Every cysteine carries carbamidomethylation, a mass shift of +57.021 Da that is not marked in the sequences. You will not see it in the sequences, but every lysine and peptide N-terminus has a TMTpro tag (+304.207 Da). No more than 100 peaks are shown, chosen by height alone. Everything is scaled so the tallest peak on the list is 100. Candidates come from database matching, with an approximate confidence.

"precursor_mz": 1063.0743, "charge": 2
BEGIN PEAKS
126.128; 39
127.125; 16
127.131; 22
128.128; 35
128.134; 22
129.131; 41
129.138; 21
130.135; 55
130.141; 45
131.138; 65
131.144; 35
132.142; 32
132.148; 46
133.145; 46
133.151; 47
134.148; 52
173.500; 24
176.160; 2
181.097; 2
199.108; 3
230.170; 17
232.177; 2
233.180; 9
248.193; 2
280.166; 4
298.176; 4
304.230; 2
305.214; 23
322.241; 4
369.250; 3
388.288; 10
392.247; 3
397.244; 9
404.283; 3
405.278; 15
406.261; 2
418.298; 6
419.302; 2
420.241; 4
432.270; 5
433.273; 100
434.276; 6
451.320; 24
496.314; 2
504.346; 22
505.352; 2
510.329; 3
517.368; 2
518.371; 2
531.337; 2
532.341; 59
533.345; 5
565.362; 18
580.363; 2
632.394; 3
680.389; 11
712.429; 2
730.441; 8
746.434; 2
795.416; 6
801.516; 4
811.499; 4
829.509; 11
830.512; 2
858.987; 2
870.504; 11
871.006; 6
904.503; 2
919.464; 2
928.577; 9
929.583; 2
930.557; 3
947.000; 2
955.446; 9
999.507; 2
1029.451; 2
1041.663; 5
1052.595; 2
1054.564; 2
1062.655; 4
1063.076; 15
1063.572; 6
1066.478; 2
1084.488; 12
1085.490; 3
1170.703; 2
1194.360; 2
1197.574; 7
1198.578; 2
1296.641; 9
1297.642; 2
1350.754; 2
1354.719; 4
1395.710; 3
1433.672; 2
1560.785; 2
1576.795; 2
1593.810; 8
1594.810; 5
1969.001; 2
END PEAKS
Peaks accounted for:
451.320	y1 +K
565.362	y2 +N
680.389	y3 +D
795.416	y4 +D
955.446	y5 +C
1084.488	y6 +E
1197.574	y7 +I
1296.641	y8 +V
1395.710	y9 +V
1593.810	y11 +PT
433.273	b1 +Q
532.341	b2 +V
730.441	b4 +PT
829.509	b5 +V
928.577	b6 +V
1041.663	b7 +I
1170.703	b8 +E
1560.785	b11 +CDD
1066.478	y6-H2O
1576.795	y11-NH3
712.429	b4-H2O
811.499	b5-H2O
405.278	a1
504.346	a2
801.516	a5
1054.564	parent-NH3++
1063.076	parent++
181.097	int(PT-H2O)
199.108	int(PT)
280.166	int(VPT-H2O)
298.176	int(VPT)
397.244	int(VPTV)
510.329	int(PTVVI)
305.214	cleaved tag
126.128	tag reporter
127.125	tag reporter
127.131	tag reporter
128.128	tag reporter
128.134	tag reporter
129.131	tag reporter
129.138	tag reporter
130.135	tag reporter
130.141	tag reporter
131.138	tag reporter
131.144	tag reporter
132.142	tag reporter
132.148	tag reporter
133.145	tag reporter
133.151	tag reporter
134.148	tag reporter
434.276	b1 isotope
505.352	a2 isotope
533.345	b2 isotope
830.512	b5 isotope
929.583	b6 isotope
1063.572	parent++ isotope
1085.490	y6 isotope
1198.578	y7 isotope
1297.642	y8 isotope
1594.810	y11 isotope
Match: QVPTVVIECDDNK
P(correct): 99%
Alternatives: none in contention
Modified residues: only the fixed ones | Calculated mass: 2124.1382 Da | Error: -2.0 ppm | Explained intensity: 87% | Bond coverage: 11 of 12 | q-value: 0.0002 | Protein's organism: Rattus norvegicus | Order not fixed by the main ion series: P3-T4

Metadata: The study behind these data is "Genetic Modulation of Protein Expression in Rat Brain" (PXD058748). The sample was prepared from Rattus norvegicus. Recorded for this sample: material: whole brain. The protease here was trypsin. The instrument was Orbitrap Fusion, and the fragmentation method was HCD.